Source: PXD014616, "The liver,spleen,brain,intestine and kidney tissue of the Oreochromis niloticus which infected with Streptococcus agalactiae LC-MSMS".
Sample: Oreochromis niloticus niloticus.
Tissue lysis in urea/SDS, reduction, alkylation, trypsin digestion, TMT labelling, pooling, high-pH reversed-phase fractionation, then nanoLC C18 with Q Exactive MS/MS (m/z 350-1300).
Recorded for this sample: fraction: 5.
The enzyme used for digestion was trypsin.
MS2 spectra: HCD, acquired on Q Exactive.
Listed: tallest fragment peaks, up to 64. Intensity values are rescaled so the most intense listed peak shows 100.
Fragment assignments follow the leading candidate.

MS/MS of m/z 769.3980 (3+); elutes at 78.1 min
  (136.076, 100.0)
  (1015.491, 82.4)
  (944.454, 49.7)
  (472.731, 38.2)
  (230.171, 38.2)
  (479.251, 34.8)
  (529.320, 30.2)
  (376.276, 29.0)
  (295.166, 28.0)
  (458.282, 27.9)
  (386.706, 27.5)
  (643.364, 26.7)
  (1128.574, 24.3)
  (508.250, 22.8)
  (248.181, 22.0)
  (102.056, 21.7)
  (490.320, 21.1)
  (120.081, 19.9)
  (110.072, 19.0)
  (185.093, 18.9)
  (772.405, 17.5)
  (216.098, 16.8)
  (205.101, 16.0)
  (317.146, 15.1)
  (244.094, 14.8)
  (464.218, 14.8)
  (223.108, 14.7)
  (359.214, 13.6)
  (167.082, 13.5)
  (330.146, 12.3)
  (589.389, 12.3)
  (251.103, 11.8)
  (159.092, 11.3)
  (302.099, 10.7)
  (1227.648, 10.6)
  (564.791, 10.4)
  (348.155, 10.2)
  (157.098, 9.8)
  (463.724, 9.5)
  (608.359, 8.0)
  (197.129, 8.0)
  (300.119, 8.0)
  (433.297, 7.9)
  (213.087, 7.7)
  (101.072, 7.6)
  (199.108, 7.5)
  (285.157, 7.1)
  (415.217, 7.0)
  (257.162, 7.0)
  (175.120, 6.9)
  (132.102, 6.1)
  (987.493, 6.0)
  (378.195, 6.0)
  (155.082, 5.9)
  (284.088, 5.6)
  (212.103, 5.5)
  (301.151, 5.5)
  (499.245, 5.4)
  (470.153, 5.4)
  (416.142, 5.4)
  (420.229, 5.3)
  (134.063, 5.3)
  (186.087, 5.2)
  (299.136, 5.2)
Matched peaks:
ion	m/z
y1	132.102
y2	295.166
y4	479.251
b1	359.214
b2	458.282
b3	529.320
b4	643.364
b5	772.405
b7	944.454
b8	1015.491
b9	1128.574
b10	1227.648
a8	987.493
GV internal	157.098
PS-H2O internal	167.082
PS internal	185.093
AN internal	186.087
TP internal	199.108
SQ internal	216.098
SY-CO internal	223.108
NE internal	244.094
SY internal	251.103
EGD-H2O internal	284.088
VAN internal	285.157
SQT-H2O internal	299.136
GGVS internal	301.151
EGD internal	302.099
SQT internal	317.146
PSY-H2O internal	330.146
PSY internal	348.155
NEGD internal	416.142
immonium Q	101.072
immonium E	102.056
immonium Y	136.076
tag ion	230.171
Top hit: [TMT6plex]-EVANEGDALVAGGVSQTPSYL
Assignment confidence: 0.99
Alternatives: nothing close
Molecular formula: C97[13C]4H161N24[15N]O36
Calculated monoisotopic mass: 2305.1641 Da
Precursor error: +3.5 ppm
Backbone bonds with an ion: 12 of 20
Termini: one end was not made by the enzyme
Stretches of unproven order: G6-D7, A11-T17, P18-S19